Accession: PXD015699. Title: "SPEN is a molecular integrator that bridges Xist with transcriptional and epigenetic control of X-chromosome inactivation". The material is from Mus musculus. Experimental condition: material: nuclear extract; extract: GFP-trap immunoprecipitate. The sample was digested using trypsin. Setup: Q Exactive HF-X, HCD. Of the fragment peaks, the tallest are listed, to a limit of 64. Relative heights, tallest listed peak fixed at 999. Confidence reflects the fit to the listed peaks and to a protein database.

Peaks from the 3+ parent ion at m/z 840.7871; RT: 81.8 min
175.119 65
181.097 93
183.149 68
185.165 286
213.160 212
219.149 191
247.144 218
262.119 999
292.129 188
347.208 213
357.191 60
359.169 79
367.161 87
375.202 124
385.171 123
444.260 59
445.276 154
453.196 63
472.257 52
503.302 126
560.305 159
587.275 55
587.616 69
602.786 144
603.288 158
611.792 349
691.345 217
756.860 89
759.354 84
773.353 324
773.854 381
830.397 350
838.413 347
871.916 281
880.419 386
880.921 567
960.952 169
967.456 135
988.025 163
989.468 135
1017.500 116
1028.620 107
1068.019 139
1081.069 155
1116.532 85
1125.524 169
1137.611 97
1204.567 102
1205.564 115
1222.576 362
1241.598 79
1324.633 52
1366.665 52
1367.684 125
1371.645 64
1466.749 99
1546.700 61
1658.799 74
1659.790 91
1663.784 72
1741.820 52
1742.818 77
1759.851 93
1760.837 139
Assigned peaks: {"y4": 503.302, "y9": 1028.620, "y18^2": 988.025, "y19^2 +W": 1081.069, "y20^2 +L": 1137.611, "b2 +VF": 247.144, "b10-NH3": 1205.564, "b10-NH3^2": 603.288, "a2": 219.149, "int. GSF": 292.129, "int. LWG": 357.191}
Putative peptide: VFLWGSFRDNNGVIGLLEPMKK, 0.90
Error: +1.4 ppm
Cleavages seen: 5 of 21
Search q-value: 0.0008
Protein: Regulator of chromosome condensation (Rcc1, Q8VE37)
Location: 140-161
Probable co-eluting peptide: GGFLPPEEIKERFDSNCITPGTEFMDNLAK/4 at m/z 839.65, with b3 262.119, b4 375.202, y4 445.276, b5 472.257, y5 560.305, y6 691.345, y7 838.413, y8 967.456, y10 1125.524, y11 1222.576